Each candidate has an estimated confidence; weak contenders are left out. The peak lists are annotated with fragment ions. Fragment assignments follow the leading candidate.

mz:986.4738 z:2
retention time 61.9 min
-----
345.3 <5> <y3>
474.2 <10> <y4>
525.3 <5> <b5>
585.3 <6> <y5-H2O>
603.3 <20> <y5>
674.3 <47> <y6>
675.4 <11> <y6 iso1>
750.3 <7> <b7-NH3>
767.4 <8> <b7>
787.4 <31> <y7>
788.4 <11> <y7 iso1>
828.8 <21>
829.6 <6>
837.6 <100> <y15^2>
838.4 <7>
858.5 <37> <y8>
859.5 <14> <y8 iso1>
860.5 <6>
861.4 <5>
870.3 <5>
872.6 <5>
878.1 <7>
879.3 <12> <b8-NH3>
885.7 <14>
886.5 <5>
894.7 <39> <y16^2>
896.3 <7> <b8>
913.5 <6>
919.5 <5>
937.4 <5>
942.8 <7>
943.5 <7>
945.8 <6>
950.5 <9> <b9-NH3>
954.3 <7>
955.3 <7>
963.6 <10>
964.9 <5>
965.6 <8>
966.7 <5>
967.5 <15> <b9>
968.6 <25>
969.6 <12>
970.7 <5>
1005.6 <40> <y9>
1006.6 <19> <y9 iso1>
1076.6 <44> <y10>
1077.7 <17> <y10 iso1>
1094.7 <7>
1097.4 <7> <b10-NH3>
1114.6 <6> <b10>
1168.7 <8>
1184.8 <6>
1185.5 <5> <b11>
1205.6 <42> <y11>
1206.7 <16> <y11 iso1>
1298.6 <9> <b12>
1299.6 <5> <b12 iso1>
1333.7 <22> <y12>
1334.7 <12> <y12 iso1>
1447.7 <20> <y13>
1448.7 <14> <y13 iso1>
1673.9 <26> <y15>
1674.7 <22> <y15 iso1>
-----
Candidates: {"SPNPENQEAFALAEELGR": "99%"}
Modified residues: none
Molecular formula: C84H130N24O31
Monoisotopic mass: 1970.9334 Da
Mass error: -0.2 ppm
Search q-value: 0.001
Observed mass: 1970.933 Da
Order taken from the database: S1-P2, P4-E5, L16-R18

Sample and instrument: The proteins had been digested by trypsin. Instrument = LTQ Orbitrap Velos; fragmentation = CID. Fragment masses are of low resolution, good to about 0.5 m/z.